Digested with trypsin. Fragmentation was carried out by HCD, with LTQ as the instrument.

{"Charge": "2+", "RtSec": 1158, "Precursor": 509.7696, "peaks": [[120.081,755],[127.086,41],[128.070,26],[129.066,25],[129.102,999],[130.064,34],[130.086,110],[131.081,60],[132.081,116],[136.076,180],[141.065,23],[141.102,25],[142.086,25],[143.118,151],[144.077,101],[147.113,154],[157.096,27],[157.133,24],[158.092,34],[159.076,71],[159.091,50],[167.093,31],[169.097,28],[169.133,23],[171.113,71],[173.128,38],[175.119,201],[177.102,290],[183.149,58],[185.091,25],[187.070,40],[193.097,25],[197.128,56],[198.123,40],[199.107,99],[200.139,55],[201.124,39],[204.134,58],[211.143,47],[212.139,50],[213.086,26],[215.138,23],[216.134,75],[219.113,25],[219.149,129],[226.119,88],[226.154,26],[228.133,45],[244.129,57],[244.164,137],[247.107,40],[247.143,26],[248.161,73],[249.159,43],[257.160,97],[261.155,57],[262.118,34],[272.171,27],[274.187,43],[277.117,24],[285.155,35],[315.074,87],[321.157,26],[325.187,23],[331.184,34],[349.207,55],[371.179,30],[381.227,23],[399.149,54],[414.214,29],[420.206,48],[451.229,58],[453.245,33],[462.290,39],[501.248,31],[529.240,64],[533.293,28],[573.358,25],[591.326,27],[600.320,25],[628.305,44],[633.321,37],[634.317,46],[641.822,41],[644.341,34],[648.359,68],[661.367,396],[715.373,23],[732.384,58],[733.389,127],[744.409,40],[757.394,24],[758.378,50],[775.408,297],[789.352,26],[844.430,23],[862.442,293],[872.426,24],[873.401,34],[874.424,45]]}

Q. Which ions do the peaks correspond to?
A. 120.081 -> imm(F) | 129.102 -> a1 | 157.096 -> b1 | 158.092 -> y1-NH3 | 175.119 -> y1 | 183.149 -> int PL-CO | 211.143 -> int PL | 216.134 -> a2 | 226.119 -> b2-H2O | 244.129 -> b2 | 277.117 -> int FE | 325.187 -> int NPL | 331.184 -> y5 2+ | 451.229 -> y3 | 501.248 -> p-NH3 2+ | 644.341 -> y5-NH3 | 661.367 -> y5 | 715.373 -> b6 | 757.394 -> y6-H2O | 758.378 -> y6-NH3 | 775.408 -> y6 | 844.430 -> b7 | 862.442 -> y7

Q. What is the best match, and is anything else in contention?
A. (cam)-VSNPLFER
Estimated confidence: probable

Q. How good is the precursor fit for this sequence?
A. The calculated m/z equals 509.7694; accordingly, the error equals +0.3 ppm.

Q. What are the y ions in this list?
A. y1, y3, y5, y6 and y7.

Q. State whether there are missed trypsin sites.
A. Zero missed sites.